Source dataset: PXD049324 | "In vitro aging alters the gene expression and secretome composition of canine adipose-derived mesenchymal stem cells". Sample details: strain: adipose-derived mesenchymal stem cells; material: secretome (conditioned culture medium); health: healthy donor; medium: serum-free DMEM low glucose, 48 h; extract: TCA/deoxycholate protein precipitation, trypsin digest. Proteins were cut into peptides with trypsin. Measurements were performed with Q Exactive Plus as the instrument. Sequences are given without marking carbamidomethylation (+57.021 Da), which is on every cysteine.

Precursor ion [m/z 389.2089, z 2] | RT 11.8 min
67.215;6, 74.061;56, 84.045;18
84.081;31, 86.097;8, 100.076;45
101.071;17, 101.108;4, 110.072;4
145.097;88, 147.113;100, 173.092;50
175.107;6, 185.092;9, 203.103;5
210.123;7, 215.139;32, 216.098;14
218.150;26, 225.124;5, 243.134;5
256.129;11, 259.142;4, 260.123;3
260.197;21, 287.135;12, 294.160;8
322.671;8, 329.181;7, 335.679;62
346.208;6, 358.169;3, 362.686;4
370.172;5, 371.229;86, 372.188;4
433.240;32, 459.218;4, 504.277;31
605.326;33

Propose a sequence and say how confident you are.
ATTASQAK
How sure: secure

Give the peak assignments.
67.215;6 [?], 74.061;56 [imm T], 84.045;18 [imm Q-NH3]
84.081;31 [imm K-NH3], 86.097;8 [?], 100.076;45 [?]
101.071;17 [imm Q], 101.108;4 [imm K], 110.072;4 [?]
145.097;88 [a2], 147.113;100 [y1], 173.092;50 [b2]
175.107;6 [TT-CO internal], 185.092;9 [TT-H2O internal], 203.103;5 [TT internal]
210.123;7 [?], 215.139;32 [?], 216.098;14 [SQ internal]
218.150;26 [y2], 225.124;5 [?], 243.134;5 [?]
256.129;11 [b3-H2O], 259.142;4 [?], 260.123;3 [TAS internal]
260.197;21 [?], 287.135;12 [ASQ internal], 294.160;8 [y6-H2O 2+]
322.671;8 [?], 329.181;7 [y3-NH3], 335.679;62 [?]
346.208;6 [y3], 358.169;3 [ASQA internal], 362.686;4 [?]
370.172;5 [?], 371.229;86 [?], 372.188;4 [?]
433.240;32 [y4], 459.218;4 [?], 504.277;31 [y5]
605.326;33 [y6]

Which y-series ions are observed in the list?
y1, y2, y3, y4, y5 and y6.